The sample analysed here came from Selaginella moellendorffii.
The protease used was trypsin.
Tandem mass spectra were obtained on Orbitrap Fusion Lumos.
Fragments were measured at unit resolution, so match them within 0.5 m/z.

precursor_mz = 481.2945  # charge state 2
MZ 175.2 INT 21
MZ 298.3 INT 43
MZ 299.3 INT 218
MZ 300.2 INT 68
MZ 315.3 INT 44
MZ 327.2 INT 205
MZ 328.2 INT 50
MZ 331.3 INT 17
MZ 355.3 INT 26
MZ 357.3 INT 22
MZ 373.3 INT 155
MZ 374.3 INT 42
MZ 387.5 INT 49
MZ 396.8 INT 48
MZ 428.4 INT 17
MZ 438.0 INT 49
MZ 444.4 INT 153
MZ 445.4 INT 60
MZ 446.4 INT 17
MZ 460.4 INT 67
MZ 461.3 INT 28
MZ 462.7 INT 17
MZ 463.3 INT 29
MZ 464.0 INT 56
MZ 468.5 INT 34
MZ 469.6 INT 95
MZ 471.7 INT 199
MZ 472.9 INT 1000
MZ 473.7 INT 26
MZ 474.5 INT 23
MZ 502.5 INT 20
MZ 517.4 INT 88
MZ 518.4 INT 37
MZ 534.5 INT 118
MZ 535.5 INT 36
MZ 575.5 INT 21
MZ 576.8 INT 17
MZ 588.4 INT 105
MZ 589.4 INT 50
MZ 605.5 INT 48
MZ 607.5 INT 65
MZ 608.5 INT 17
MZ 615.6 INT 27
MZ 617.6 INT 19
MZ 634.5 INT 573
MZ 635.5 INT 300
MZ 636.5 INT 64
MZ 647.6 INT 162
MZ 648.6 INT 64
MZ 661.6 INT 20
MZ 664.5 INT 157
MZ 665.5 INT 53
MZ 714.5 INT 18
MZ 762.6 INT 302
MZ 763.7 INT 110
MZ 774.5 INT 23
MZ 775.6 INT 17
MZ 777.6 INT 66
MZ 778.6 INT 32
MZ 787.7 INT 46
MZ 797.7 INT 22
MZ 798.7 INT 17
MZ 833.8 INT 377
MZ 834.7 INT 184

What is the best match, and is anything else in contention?
KADLFLVR
Match probability: 0.99

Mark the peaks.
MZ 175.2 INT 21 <y1>
MZ 298.3 INT 43 <b3-NH3>
MZ 299.3 INT 218 <unknown>
MZ 300.2 INT 68 <unknown>
MZ 315.3 INT 44 <b3>
MZ 327.2 INT 205 <unknown>
MZ 328.2 INT 50 <unknown>
MZ 331.3 INT 17 <unknown>
MZ 355.3 INT 26 <unknown>
MZ 357.3 INT 22 <unknown>
MZ 373.3 INT 155 <unknown>
MZ 374.3 INT 42 <unknown>
MZ 387.5 INT 49 <y3>
MZ 396.8 INT 48 <unknown>
MZ 428.4 INT 17 <b4>
MZ 438.0 INT 49 <unknown>
MZ 444.4 INT 153 <unknown>
MZ 445.4 INT 60 <unknown>
MZ 446.4 INT 17 <unknown>
MZ 460.4 INT 67 <unknown>
MZ 461.3 INT 28 <unknown>
MZ 462.7 INT 17 <unknown>
MZ 463.3 INT 29 <unknown>
MZ 464.0 INT 56 <unknown>
MZ 468.5 INT 34 <unknown>
MZ 469.6 INT 95 <unknown>
MZ 471.7 INT 199 <unknown>
MZ 472.9 INT 1000 <unknown>
MZ 473.7 INT 26 <unknown>
MZ 474.5 INT 23 <unknown>
MZ 502.5 INT 20 <unknown>
MZ 517.4 INT 88 <y4-NH3>
MZ 518.4 INT 37 <y4-NH3 M+1>
MZ 534.5 INT 118 <y4>
MZ 535.5 INT 36 <y4 M+1>
MZ 575.5 INT 21 <b5>
MZ 576.8 INT 17 <unknown>
MZ 588.4 INT 105 <unknown>
MZ 589.4 INT 50 <unknown>
MZ 605.5 INT 48 <unknown>
MZ 607.5 INT 65 <unknown>
MZ 608.5 INT 17 <unknown>
MZ 615.6 INT 27 <unknown>
MZ 617.6 INT 19 <unknown>
MZ 634.5 INT 573 <unknown>
MZ 635.5 INT 300 <unknown>
MZ 636.5 INT 64 <unknown>
MZ 647.6 INT 162 <y5>
MZ 648.6 INT 64 <y5 M+1>
MZ 661.6 INT 20 <unknown>
MZ 664.5 INT 157 <unknown>
MZ 665.5 INT 53 <unknown>
MZ 714.5 INT 18 <unknown>
MZ 762.6 INT 302 <y6>
MZ 763.7 INT 110 <y6 M+1>
MZ 774.5 INT 23 <unknown>
MZ 775.6 INT 17 <unknown>
MZ 777.6 INT 66 <unknown>
MZ 778.6 INT 32 <unknown>
MZ 787.7 INT 46 <b7>
MZ 797.7 INT 22 <unknown>
MZ 798.7 INT 17 <unknown>
MZ 833.8 INT 377 <y7>
MZ 834.7 INT 184 <y7 M+1>